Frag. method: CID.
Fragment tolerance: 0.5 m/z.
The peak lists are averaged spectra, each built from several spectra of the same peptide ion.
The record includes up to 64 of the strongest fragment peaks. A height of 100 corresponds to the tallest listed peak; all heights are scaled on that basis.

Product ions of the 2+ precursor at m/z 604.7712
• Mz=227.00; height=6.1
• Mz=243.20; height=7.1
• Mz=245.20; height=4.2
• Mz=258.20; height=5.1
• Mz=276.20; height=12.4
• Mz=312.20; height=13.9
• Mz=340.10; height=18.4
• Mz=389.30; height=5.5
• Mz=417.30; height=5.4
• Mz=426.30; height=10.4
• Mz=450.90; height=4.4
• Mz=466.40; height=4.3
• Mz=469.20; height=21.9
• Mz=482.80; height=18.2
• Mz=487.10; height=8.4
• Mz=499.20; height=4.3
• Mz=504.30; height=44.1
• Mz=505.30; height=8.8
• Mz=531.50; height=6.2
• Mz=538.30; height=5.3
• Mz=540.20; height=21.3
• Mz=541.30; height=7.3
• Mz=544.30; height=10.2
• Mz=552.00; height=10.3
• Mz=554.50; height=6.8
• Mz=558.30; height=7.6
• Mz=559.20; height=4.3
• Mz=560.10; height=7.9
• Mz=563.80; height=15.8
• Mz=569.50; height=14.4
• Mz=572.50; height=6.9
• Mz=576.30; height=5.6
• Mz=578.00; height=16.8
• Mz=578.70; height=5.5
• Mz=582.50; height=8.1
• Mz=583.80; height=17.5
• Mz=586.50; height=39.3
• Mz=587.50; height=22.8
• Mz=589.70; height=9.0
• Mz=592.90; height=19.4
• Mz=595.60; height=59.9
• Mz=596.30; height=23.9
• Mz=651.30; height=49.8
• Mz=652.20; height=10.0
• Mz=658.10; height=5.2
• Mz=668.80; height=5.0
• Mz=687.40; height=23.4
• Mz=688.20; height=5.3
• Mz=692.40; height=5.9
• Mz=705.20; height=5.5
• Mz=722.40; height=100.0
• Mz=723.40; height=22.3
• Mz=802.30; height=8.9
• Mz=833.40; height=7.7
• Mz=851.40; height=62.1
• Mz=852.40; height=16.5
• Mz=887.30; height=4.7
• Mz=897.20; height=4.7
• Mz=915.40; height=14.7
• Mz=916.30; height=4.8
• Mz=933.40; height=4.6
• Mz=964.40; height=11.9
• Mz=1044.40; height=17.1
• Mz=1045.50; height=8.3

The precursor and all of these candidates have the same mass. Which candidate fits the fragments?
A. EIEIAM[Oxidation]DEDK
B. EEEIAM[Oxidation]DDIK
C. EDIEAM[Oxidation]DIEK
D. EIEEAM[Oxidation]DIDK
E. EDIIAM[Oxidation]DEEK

Answer: C, EDIEAM[Oxidation]DIEK.

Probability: 99%
Assignments:
- b2-18, 227.00
- b2, 245.20
- y2-18, 258.20
- y2, 276.20
- b3-18, 340.10
- y3, 389.30
- y7^2, 426.30
- b4-18, 469.20
- y8^2, 482.80
- b4, 487.10
- y4, 504.30
- y4 M+1, 505.30
- b5-18 or y9^2, 540.20
- b5, 558.30
- precursor-18^2, 595.60
- y5, 651.30
- y5 M+1, 652.20
- b6, 705.20
- y6, 722.40
- y6 M+1, 723.40
- b7-18, 802.30
- y7-18, 833.40
- y7, 851.40
- y7 M+1, 852.40
- b8-18, 915.40
- b8-18 M+1, 916.30
- b8, 933.40
- y8, 964.40
- b9-18, 1044.40
- b9-18 M+1, 1045.50